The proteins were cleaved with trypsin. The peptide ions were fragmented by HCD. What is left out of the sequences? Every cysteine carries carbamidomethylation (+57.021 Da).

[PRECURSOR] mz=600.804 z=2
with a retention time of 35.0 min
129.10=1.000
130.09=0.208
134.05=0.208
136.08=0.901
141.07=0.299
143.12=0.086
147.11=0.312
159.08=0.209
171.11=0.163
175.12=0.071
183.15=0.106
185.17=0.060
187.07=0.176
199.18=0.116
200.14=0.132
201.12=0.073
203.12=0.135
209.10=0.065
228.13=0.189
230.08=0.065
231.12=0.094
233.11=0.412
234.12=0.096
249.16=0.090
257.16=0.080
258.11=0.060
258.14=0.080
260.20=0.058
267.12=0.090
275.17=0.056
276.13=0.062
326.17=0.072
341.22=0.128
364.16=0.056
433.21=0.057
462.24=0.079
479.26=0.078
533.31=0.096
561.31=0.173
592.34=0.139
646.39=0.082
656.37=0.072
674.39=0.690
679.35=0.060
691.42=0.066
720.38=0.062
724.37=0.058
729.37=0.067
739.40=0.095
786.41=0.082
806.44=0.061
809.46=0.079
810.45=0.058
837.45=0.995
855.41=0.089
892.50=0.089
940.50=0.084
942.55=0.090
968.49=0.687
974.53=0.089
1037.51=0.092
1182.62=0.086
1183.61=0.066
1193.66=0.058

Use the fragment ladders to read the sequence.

Precursor: m/z 600.804; charge: 2+; neutral mass: 1199.593 Da.

y series from the C-terminal end, starting value H2O + H+ (19.018):
y1 134.05: +115.03 = D
y2 233.11: +99.06 = V
y3 364.16: +131.05 = M
Delta mass, final y ion to intact peptide (MH+): 836.44 = a stretch that the mass alone does not identify

b-ion ladder, read starting at the N-terminus, from a single proton (1.007):
b? 462.24: +461.23 = a stretch that the mass alone does not identify
b? 561.31: +99.07 = V
b? 674.39: +113.08 = L/I
b? 837.45: +163.06 = Y
b? 968.49: +131.04 = M
Subtracting water and the last b ion from MH+: 214.10 = possibly D + V (order not shown)

These singly charged ions give only part of the sequence: [461.23]VLYMVD. Mass does not tell L from I, so L stands for either.

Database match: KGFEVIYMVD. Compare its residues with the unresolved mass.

461.23 = KGFE (calculated 461.227)
The peptide's calculated mass is 1199.590 Da.

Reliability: 99%
Fragment matches:
b7+ 837.45
immonium Y 136.08
b6+ 674.39
b8+ 968.49
y2+ 233.11
y1+ 134.05
b5+ 561.31
internal MV-CO 203.12
a5+ 533.31
internal MV 231.12
a8+ 940.50
a6+ 646.39
b4+ 462.24
a7+ 809.46
internal GFEV 433.21
y3+ 364.16